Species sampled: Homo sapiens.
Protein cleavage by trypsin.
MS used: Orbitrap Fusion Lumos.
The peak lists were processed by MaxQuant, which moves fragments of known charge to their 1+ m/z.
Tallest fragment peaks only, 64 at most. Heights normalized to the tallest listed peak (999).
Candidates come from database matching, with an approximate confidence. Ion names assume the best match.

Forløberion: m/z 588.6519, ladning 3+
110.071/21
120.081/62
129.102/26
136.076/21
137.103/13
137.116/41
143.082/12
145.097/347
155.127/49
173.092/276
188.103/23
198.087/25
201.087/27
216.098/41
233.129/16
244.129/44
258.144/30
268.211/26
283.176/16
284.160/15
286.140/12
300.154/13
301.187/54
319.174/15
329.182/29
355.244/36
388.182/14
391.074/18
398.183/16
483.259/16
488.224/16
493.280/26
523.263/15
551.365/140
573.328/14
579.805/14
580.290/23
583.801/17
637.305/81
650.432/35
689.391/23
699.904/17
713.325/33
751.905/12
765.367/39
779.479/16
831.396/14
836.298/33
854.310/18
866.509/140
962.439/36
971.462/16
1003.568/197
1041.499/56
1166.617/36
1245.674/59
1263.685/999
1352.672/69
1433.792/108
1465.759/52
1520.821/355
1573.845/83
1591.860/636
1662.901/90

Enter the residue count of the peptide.
Number of residues: 17.

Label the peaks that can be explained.
immonium H at 110.071, immonium Y at 136.076, y1-H2O at 137.116, internal AA at 143.082, a2 at 145.097, y1 at 155.127, b2 at 173.092, internal ASG-H2O at 198.087, internal ASG at 216.098, b3 at 244.129, internal SGI at 258.144, y2 at 268.211, internal PVS at 284.160, internal ASGI at 329.182, y3 at 355.244, b5 at 388.182, internal PYH at 398.183, b6-H2O at 483.259, y9-H2O++ at 493.280, y5 at 551.365, y6 at 650.432, internal PYHSEV at 713.325, y14-H2O++ at 751.905, y7 at 779.479, y8 at 866.509, y9 at 1003.568, y11-H2O at 1245.674, y11 at 1263.685, y13 at 1433.792, y14 at 1520.821, y15-H2O at 1573.845, y15 at 1591.860, y16 at 1662.901

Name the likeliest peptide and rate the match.
TAASGIPYHSEVPVSLK[Label:13C(6)15N(2)]
Est. probability: 99%

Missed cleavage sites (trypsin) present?
No missed cleavages.